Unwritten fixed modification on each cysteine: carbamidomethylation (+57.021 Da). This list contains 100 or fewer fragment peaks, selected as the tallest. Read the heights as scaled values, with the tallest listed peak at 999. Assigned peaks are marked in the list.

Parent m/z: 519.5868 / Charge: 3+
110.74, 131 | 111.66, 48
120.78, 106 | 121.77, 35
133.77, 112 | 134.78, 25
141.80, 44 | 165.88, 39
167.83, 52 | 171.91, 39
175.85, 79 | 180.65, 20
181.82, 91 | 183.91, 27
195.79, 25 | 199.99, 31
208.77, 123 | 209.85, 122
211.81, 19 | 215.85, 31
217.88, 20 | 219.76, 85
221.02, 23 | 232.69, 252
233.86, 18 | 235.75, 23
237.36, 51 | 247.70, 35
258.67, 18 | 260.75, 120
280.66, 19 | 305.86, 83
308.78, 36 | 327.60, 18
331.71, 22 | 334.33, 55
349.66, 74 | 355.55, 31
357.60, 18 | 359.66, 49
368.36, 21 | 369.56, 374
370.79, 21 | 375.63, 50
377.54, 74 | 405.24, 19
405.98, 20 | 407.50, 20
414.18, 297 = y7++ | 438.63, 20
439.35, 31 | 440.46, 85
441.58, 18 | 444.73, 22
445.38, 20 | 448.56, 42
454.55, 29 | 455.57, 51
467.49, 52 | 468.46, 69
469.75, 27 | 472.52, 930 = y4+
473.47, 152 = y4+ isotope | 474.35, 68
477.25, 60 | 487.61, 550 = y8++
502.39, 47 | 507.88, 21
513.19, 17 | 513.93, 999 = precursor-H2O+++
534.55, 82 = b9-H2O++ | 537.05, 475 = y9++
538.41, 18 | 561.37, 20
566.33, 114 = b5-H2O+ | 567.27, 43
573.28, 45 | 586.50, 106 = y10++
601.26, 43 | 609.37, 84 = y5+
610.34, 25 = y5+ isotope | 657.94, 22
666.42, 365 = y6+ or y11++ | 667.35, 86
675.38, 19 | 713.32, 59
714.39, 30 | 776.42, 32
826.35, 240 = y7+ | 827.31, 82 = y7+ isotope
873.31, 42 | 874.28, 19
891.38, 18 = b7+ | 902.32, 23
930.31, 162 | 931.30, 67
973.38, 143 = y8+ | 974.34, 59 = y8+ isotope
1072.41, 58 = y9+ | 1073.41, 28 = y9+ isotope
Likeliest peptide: QPCVVFCGHPSLR - almost certain, 99%
Modified residues: only the fixed ones | Chemical formula: C67H105N21O18S2 | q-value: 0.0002 | Measured neutral mass: 1555.739 Da | Order not fixed by the main ion series: Q1-C3, P10-R13

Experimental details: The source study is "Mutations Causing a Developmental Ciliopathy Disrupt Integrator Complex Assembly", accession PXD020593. The study's record names Drosophila melanogaster and Homo sapiens. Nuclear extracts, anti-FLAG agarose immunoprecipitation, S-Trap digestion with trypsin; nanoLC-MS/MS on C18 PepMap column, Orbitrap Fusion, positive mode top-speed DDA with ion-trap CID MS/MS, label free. Protein cleavage by trypsin. These spectra were measured on Orbitrap Fusion. Fragment masses are of low resolution, good to about 0.5 m/z.